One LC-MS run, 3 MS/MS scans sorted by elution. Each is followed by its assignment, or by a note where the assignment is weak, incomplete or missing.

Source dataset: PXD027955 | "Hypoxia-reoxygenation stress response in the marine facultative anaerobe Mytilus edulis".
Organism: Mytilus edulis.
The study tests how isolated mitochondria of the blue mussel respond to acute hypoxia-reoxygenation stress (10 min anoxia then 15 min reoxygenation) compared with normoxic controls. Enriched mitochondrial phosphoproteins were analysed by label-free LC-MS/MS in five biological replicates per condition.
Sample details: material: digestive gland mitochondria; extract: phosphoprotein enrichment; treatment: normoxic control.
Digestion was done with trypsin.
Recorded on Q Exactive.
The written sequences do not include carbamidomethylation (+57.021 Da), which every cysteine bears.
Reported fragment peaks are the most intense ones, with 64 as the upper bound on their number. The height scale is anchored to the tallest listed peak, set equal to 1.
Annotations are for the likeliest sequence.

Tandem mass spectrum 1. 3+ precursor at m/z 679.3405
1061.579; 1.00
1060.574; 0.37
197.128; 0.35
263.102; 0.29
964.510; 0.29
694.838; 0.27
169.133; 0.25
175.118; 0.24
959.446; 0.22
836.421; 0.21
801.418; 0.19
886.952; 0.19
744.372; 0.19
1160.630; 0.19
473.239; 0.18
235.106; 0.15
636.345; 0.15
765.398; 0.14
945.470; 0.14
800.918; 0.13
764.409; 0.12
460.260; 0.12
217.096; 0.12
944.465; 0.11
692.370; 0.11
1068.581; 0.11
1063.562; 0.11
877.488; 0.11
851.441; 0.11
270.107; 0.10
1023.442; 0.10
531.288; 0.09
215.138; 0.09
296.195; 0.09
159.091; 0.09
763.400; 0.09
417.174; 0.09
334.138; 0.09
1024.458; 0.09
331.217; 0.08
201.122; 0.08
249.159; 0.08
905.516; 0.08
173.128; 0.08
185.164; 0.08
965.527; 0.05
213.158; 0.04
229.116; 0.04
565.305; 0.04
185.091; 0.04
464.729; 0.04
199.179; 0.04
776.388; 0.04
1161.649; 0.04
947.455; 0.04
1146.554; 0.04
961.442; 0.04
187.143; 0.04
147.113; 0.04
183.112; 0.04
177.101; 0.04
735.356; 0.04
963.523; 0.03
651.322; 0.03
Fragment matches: nothing assigned
Plausible peptides: unidentified

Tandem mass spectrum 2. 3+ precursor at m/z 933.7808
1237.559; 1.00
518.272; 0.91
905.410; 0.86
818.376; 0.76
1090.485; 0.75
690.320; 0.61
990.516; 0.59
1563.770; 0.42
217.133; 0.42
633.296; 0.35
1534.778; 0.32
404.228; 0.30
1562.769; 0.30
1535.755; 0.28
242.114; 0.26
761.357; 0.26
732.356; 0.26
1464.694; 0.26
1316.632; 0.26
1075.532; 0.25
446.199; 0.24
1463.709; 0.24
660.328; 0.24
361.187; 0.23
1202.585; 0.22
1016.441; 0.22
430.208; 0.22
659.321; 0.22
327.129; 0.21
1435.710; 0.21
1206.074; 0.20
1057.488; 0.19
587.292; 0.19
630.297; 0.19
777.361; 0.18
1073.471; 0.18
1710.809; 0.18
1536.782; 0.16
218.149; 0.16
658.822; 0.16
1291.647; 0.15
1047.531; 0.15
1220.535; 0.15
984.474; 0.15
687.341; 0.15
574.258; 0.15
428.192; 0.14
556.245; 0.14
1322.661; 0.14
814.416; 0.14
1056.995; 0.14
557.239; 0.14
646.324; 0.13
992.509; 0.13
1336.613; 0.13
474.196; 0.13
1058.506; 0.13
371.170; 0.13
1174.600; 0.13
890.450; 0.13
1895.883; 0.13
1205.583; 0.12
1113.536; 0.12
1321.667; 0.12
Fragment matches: nothing assigned
Plausible peptides: unknown

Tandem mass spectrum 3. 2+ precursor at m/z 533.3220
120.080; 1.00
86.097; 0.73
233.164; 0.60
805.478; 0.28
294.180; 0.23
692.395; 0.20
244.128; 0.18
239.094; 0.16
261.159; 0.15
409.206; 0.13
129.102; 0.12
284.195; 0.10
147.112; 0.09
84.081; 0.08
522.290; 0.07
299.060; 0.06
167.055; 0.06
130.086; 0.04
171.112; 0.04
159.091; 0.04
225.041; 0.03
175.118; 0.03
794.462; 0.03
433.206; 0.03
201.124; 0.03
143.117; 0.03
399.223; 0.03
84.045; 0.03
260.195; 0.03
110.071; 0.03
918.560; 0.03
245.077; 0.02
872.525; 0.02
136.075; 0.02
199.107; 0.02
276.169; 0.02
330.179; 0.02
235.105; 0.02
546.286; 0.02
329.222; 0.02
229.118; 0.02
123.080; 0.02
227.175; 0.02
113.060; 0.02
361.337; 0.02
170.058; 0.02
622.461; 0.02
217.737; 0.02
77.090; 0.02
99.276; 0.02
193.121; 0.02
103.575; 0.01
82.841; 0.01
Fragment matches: nothing assigned
Plausible peptides: no confident match